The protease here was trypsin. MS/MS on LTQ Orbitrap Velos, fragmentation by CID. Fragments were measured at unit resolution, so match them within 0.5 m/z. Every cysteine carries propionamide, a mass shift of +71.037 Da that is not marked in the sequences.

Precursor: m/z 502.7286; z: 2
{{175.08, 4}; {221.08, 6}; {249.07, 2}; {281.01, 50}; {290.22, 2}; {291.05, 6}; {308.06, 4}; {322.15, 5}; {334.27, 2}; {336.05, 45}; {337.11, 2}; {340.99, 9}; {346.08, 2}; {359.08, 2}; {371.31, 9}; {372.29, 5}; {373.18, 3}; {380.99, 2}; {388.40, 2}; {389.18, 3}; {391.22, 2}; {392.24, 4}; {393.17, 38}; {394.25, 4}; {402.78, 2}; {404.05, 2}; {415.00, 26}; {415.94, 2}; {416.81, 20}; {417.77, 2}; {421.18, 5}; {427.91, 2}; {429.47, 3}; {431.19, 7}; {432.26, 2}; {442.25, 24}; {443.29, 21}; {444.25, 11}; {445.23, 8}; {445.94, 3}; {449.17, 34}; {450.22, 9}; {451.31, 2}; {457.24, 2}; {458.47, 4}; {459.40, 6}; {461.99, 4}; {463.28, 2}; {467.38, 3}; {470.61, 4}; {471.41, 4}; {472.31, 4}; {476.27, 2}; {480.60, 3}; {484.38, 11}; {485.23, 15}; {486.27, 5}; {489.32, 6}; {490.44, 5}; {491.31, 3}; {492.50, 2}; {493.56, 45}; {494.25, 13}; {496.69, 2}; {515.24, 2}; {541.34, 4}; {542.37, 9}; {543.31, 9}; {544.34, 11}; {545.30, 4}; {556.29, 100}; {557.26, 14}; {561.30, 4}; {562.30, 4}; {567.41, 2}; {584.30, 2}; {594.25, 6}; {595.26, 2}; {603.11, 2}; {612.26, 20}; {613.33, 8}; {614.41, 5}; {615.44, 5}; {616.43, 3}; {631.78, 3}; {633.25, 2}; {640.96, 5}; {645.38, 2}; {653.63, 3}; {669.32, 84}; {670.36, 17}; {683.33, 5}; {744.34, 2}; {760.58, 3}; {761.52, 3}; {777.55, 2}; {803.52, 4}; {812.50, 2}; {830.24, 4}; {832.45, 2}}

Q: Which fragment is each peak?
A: 175.08 [y(1) +R], 322.15 [y(2) +M(ox)], 393.17 [y(3) +A], 556.29 [y(4) +Y], 669.32 [y(5) +L], 832.45 [y(6) +Y], 416.81 [y(6)^2+], 336.05 [b(3) +DGY], 449.17 [b(4) +L], 612.26 [b(5) +Y], 683.33 [b(6) +A], 830.24 [b(7) +M(ox)], 431.19 [b(4)-H2O], 594.25 [b(5)-H2O], 308.06 [a(3)], 493.56 [prec-H2O^2+], 394.25 [y(3) isotope], 432.26 [b(4)-H2O isotope], 450.22 [b(4) isotope], 557.26 [y(4) isotope], 595.26 [b(5)-H2O isotope], 613.33 [b(5) isotope], 670.36 [y(5) isotope]

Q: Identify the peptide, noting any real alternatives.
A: DGYLYAM(ox)R - very strong

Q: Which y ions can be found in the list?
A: y1, y2, y3, y4, y5 and y6.

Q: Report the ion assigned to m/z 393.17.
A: The peak at m/z 393.17 is y(3): the last 3 residues (AMR), charge 1+.